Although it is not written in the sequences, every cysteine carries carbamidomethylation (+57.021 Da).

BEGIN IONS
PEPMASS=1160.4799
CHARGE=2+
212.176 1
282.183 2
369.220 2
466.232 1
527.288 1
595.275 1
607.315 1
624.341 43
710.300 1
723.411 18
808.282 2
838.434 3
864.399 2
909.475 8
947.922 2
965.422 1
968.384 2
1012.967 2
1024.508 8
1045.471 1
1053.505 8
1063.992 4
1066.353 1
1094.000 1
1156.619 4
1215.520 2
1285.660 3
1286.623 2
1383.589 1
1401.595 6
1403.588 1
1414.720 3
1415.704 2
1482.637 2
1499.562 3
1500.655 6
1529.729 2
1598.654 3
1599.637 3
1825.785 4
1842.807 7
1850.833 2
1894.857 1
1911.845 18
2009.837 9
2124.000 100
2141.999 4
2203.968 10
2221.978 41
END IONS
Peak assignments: 282.183 [y2] | 369.220 [y3] | 527.288 [y5] | 624.341 [y6] | 723.411 [y7] | 838.434 [y8] | 909.475 [y9] | 1024.508 [y10] | 1156.619 [y11] | 1285.660 [y12] | 1414.720 [y13] | 1529.729 [y14] | 1825.785 [y16] | 607.315 [y6-NH3] | 864.399 [y16-H3PO4++] | 1842.807 [y17-H3PO4] | 2009.837 [y18-H3PO4] | 808.282 [b7-H3PO4] | 1066.353 [b9-H3PO4] | 1499.562 [b13-H3PO4] | 1598.654 [b14-H3PO4]
Peptide matches:
1. VLS[+79.9663]DS[+79.9663]EDEEK[+4.0251]DADVPGTSTR[+6.0201]: almost certain, 99%
Elemental formula: C80[13C]6H138[2H]4N24O46P2 | Calculated monoisotopic mass: 2318.9438 Da | Mass error: +0.6 ppm | Explained intensity: 36% | Bonds covered: 13 of 19 | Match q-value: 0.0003 | Species: Homo sapiens | Neutral mass: 2318.945 Da

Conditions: Species sampled: Homo sapiens. Protease: trypsin. The peptides were measured on Q Exactive HF-X. Where isotope peaks gave a fragment's charge, it was converted to its singly charged m/z.